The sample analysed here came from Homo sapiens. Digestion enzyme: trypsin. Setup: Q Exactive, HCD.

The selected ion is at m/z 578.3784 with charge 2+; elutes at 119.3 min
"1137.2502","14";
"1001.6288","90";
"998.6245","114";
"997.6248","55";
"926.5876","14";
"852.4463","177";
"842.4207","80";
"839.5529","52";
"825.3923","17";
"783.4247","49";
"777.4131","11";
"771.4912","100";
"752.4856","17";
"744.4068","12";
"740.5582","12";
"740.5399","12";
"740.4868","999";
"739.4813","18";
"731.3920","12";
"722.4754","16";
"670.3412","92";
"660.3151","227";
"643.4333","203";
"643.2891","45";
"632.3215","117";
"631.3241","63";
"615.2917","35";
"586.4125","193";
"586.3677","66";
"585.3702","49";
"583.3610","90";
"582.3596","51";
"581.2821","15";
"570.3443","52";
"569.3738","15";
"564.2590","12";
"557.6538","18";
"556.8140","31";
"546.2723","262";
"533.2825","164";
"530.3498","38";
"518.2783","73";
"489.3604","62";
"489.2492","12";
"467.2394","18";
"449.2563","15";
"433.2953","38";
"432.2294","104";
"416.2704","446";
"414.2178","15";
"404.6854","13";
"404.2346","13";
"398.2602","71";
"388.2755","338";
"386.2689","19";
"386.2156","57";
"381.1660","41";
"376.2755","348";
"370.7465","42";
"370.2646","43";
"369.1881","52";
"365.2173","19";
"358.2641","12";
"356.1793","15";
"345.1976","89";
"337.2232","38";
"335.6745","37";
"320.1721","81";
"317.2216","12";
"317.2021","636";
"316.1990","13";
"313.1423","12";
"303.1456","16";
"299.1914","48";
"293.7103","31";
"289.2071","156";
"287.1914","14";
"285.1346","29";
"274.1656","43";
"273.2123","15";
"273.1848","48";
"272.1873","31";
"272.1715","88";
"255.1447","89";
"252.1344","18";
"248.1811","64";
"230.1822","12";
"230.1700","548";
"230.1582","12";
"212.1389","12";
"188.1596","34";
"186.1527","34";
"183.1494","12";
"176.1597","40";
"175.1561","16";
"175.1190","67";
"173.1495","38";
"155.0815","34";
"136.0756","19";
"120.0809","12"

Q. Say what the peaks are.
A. 376.2755: y1 +K(+229.16), 489.3604: y2 +L, 586.4125: y3 +P, 643.4333: y4 +G, 740.4868: y5 +P, 370.7465: y5^2, 839.5529: y6 +V, 317.2021: b1 +(+229.16)-S, 416.2704: b2 +V, 570.3443: b4 +PG, 358.2641: y1-H2O, 398.2602: b2-H2O, 289.2071: a1, 388.2755: a2, 569.3738: precursor-H2O^2, 155.0815: internal-PG, 252.1344: internal-PGP, 365.2173: internal-PGPL, 230.1700: intact tag

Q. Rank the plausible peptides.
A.
* (+229.16)-SVPGPLK(+229.16) (prob. 98%)

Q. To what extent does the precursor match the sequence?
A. A theoretical m/z of 578.3787 puts the error at -0.6 ppm.

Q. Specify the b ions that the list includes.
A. b1, b2 and b4.

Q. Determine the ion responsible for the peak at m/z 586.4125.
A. That's y3 at m/z 586.4125, in other words the last 3 residues (PLK), charge 1+.

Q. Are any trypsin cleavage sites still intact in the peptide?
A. Missed cleavages: none.